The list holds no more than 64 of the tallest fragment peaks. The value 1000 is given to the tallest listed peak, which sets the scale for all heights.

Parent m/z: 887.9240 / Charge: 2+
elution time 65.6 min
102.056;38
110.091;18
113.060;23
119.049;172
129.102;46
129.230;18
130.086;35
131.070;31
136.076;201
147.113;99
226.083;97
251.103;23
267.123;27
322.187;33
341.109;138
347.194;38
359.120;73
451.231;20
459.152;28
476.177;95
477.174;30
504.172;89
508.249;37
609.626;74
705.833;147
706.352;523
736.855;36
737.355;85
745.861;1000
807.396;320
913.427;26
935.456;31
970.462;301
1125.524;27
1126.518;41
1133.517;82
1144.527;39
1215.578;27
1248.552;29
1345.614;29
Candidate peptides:
* [+42.0106]-IKENDYYTPTGEFR [highly likely, 90%]
Molecular formula: C80H115N19O27
Precursor mass error: +7.0 ppm
Share of listed intensity explained: 42%
Bond coverage: 8 of 13
From protein: Dolichyl-diphosphooligosaccharide--protein glycosyltransferase subunit STT3A (STT3A, P46977)
Location: 612-625
Organism: Homo sapiens
Stretches of unproven order: I1-N4, P9-T10, F13-R14
Assigned peaks: 102.06 (imm E), 136.08 (imm Y), 322.19 (y2), 341.11 (int END-H2O), 359.12 (int END), 451.23 (y3), 508.25 (y4), 706.35 (y6), 807.40 (y7), 970.46 (y8), 1133.52 (y9), 1248.55 (y10)

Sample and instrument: organism=Homo sapiens. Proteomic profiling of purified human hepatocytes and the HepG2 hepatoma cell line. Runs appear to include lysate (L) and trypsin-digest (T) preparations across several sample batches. The sample: method: Q Exactive, LC-MS/MS. The experiment used HCD for fragmentation.